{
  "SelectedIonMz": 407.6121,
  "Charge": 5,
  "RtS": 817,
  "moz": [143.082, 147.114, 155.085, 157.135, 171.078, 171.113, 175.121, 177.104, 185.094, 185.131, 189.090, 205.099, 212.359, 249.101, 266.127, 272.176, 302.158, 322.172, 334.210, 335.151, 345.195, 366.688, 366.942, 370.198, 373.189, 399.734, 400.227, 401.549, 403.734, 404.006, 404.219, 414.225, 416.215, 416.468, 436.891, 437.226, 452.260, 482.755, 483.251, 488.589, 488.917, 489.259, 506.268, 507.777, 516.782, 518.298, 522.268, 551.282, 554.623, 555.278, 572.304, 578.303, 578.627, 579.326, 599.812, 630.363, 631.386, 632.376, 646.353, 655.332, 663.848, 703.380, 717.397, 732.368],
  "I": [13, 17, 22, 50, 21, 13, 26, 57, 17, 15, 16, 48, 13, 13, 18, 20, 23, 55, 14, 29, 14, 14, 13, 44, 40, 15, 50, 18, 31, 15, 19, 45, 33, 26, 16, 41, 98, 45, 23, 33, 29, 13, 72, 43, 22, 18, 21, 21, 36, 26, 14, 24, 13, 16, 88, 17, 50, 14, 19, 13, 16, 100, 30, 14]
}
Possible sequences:
  PGFAPTHQPHHC[Carbamidomethyl]APARPR	99%
Modifications: carbamidomethylation on C12; Elemental formula: C89H132N32O22S; Calculated mass: 2032.9915 Da; Precursor mass error: +16.0 ppm; Explained intensity: 31%; Bond coverage: 13 of 17; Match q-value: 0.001; Source protein: Latent-transforming growth factor beta-binding protein 4 (LTBP4, Q8N2S1); Residues: 1606-1623; Protein's organism: Homo sapiens; Measured neutral mass: 2033.024 Da
Marked peaks: 175.12 [y1+], 272.18 [y2+], 334.21 [y6++], 414.23 [y7++], 482.76 [y8++], 322.17 [y8+++], 551.28 [y9++], 599.81 [y10++], 663.85 [y11++], 732.37 [y12++], 488.59 [y12+++], 522.27 [y13+++], 554.62 [y14+++], 578.30 [y15+++], 155.09 [b2+], 302.16 [b3+], 373.19 [b4+], 655.33 [y11-NH3++], 345.20 [a4+], 404.01 [precursor-H2O^5]

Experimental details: The material is from Homo sapiens. Sample conditions: strain: HK-2; material: cells; treatment: sodium oxalate. Digestion enzyme: trypsin. Instrument = Q Exactive; fragmentation = HCD.